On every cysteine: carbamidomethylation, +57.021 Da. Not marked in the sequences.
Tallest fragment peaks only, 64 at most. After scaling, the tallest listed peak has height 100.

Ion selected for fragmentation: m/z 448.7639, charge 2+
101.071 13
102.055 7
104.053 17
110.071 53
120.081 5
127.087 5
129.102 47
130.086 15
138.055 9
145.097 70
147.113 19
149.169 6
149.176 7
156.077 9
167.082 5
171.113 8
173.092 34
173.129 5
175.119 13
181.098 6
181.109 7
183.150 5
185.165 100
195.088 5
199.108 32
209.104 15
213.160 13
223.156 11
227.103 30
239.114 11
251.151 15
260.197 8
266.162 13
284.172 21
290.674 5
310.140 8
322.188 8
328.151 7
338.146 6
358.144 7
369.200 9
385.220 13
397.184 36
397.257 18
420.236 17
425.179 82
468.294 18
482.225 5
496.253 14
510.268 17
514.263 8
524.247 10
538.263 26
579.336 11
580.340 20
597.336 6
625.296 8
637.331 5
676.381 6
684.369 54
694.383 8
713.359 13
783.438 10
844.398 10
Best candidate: LVSEAHIK - 0.99
Calculated monoisotopic mass: 895.5127 Da | Error: +0.6 ppm | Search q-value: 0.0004 | Protein match: DNA polymerase III PolC-type (polC, D5RFY0) | Residues: 633-640 | Species: Fusobacterium nucleatum | Measured neutral mass: 895.513 Da
Matched peaks:
102.055,E immonium
110.071,H immonium
129.102,y(1)-H2O
130.086,y(1)-NH3
147.113,y(1)
185.165,a(2)
213.160,b(2)
260.197,y(2)
322.188,internal AHI
338.146,internal EAH
397.257,y(3)
425.179,internal SEAH
468.294,y(4)
597.336,y(5)
637.331,b(6)
684.369,y(6)
783.438,y(7)
Looks chimeric with: TATPEMAQETHK (3+), giving b(2) 173.092, y(2) 284.172, y(3) 385.220, y(4) 514.263, y(6) 713.359, y(7) 844.398

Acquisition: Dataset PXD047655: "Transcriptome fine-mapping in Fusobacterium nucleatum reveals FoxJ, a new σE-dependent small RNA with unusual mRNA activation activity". The sample comes from Fusobacterium nucleatum subsp. nucleatum ATCC 23726. Sample conditions: strain: ATCC 23726; material: cells; genome: NZ_CP028109.1. Peptides were generated by digestion with trypsin. Spectra from Orbitrap Fusion, fragmentation method HCD.